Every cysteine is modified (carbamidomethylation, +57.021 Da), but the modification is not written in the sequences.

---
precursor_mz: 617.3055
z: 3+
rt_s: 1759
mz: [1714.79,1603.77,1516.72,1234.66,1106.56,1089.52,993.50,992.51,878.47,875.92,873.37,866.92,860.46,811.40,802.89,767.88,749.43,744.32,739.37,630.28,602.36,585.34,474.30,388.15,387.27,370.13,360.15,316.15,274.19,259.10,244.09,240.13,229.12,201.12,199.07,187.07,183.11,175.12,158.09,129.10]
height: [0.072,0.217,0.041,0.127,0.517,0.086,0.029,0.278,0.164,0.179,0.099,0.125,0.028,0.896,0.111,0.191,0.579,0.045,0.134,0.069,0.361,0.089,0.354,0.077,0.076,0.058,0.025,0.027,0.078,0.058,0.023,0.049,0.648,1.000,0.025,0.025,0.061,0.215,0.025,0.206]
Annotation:
y1-NH3: 158.09
y1: 175.12
internal-GE: 187.07
a2: 201.12
b2: 229.12
internal-NE: 244.09
internal-SGGG: 259.10
y2: 274.19
b3: 316.15
y3: 387.27
y4: 474.30
y5: 602.36
y13 2+: 739.37
y6: 749.43
y14 2+: 767.88
y15-NH3 2+: 802.89
y15 2+: 811.40
y7-H2O: 860.46
y16-H2O 2+: 866.92
y16 2+: 875.92
y7: 878.47
y8: 992.51
y9: 1106.56
y10: 1234.66
y15-H2O: 1603.77
Candidates:
1. VESGGGEKNNEFQSLVR (prob. 99%)
Precursor mass error: -1.0 ppm | Matched intensity: 86% | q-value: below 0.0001

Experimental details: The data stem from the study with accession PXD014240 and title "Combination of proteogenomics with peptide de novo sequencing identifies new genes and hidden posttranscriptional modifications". The sample derives from Sordaria macrospora. For digestion, trypsin was used.